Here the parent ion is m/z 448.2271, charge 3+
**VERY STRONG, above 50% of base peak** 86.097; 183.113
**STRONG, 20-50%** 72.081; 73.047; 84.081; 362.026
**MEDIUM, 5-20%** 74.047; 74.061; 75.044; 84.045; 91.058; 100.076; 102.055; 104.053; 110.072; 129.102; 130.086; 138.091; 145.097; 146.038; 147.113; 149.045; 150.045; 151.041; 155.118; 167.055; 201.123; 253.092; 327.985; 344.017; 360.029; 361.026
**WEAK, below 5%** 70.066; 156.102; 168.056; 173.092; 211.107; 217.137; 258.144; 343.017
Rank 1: EVLDHQLTMEK
Reliability: low, 60%
Not ruled out: -
Measured neutral mass: 1341.659 Da
Annotation: 72.081 is imm(V) | 74.061 is y1++ | 84.045 is imm(E-H2O) | 84.081 is imm(K-NH3) | 86.097 is imm(L/I) | 102.055 is a1 | 104.053 is imm(M) | 110.072 is imm(H) | 129.102 is y1-H2O | 130.086 is y1-NH3 | 147.113 is y1 | 201.123 is a2 | 211.107 is b2-H2O | 258.144 is y2-H2O

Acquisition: This one is from Priestia megaterium NBRC 15308 = ATCC 14581. Recorded for this sample: strain: NBRC 15308 (ATCC 14581). Digestion was done with trypsin. Source instrument: Q Exactive.